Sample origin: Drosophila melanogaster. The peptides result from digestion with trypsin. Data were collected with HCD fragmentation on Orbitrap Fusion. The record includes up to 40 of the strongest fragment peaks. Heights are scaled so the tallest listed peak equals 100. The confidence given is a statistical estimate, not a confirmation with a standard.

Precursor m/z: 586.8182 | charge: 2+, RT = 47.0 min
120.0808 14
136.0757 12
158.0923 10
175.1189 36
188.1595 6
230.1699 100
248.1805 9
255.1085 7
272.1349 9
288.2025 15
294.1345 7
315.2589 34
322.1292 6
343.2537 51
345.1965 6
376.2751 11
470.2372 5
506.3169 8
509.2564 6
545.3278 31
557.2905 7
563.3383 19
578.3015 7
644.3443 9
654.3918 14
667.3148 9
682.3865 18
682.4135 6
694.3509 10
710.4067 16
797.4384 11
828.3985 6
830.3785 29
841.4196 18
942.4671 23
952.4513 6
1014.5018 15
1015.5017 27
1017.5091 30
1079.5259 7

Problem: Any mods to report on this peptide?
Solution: Yes, it carries a TMT 6/10/11-plex tag on the N-terminus.

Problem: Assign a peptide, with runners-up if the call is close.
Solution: [TMT6plex]-IYGFSSNR 99%

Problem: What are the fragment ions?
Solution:
m/z 175.1189: y1
m/z 667.3148: y6
m/z 830.3785: y7
m/z 343.2537: b1
m/z 506.3169: b2
m/z 563.3383: b3
m/z 710.4067: b4
m/z 797.4384: b5
m/z 158.0923: y1-NH3
m/z 272.1349: y2-NH3
m/z 545.3278: b3-H2O
m/z 315.2589: a1
m/z 682.4135: a4
m/z 578.3015: parent-NH3²⁺
m/z 120.0808: Imm-F
m/z 136.0757: Imm-Y
m/z 230.1699: cleaved tag